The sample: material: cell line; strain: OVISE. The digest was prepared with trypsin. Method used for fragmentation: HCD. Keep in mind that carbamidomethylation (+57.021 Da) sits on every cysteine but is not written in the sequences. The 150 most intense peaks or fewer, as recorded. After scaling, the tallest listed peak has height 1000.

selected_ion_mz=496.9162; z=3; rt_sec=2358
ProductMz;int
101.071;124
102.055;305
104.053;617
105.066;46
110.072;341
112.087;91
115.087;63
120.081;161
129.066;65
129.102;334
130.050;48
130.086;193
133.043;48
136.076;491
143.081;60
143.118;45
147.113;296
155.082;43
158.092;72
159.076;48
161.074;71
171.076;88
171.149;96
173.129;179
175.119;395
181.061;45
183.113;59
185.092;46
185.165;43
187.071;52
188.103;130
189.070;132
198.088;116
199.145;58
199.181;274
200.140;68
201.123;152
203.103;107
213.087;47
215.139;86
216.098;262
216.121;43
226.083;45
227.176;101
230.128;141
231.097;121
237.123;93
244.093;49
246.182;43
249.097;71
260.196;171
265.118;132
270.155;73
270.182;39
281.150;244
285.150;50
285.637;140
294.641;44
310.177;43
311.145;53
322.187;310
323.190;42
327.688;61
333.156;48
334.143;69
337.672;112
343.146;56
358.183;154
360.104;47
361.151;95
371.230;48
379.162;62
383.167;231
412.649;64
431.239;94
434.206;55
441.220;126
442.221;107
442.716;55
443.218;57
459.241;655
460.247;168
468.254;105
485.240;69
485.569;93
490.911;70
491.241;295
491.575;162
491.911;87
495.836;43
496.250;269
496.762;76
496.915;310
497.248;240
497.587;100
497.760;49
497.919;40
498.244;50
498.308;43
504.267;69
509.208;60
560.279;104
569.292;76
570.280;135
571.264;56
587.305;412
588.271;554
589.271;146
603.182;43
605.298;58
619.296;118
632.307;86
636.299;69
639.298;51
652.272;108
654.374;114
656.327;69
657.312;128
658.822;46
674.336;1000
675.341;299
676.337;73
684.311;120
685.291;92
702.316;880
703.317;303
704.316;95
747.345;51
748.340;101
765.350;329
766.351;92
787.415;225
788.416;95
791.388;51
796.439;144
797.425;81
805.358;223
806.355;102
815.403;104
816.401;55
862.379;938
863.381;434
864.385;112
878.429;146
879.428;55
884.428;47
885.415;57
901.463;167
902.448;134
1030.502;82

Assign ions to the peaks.
674.34 [y5], 702.32 [b6], 588.27 [b5], 587.31 [y4], 175.12 [y1], 110.07 [imm(H)], 496.92 [prec³⁺], 322.19 [y2], 102.06 [imm(E)], 703.32 [b6 isotope], 675.34 [y5 isotope], 491.24 [prec-NH3³⁺], 216.10 [int(NT)], 497.25 [prec³⁺ isotope], 787.42 [y6], 173.13 [int(LS-CO)], 901.46 [y7], 491.58 [prec-NH3³⁺ isotope], 120.08 [imm(F)], 358.18 [b3], 201.12 [int(LS)], 589.27 [b5 isotope], 230.13 [y3²⁺], 285.64 [b5-H2O²⁺], 570.28 [y4-NH3], 188.10 [int(NT-CO)], 657.31 [y5-NH3], 441.22 [b4-H2O], 101.07 [imm(Q)], 231.10 [int(TE)], 684.31 [b6-H2O], 198.09 [int(NT-H2O)], 337.67 [y5²⁺], 203.10 [int(TE-CO)], 560.28 [a5], 815.40 [b7], 497.59 [prec³⁺ 2nd isotope], 704.32 [b6 2nd isotope], 788.42 [y6 isotope], 685.29 [b6-NH3], 112.09 [imm(R-NH3)], 491.91 [prec-NH3³⁺ 2nd isotope], 569.29 [y4-H2O], 158.09 [y1-NH3], 490.91 [prec-H2O³⁺], 656.33 [y5-H2O], 183.11 [int(LS-H2O)], 443.22 [b8-H2O²⁺ isotope], 343.15 [b6-NH3²⁺], 442.72 [b8-H2O²⁺], 816.40 [b7 isotope], 244.09 [int(EN)], 213.09 [int(TE-H2O)], 884.43 [b8-H2O], 226.08 [int(EN-H2O)], 294.64 [b5²⁺], 323.19 [y2 isotope], 497.92 [prec³⁺ 3rd isotope]

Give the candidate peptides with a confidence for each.
1. RSNTENLSQHFR | 0.99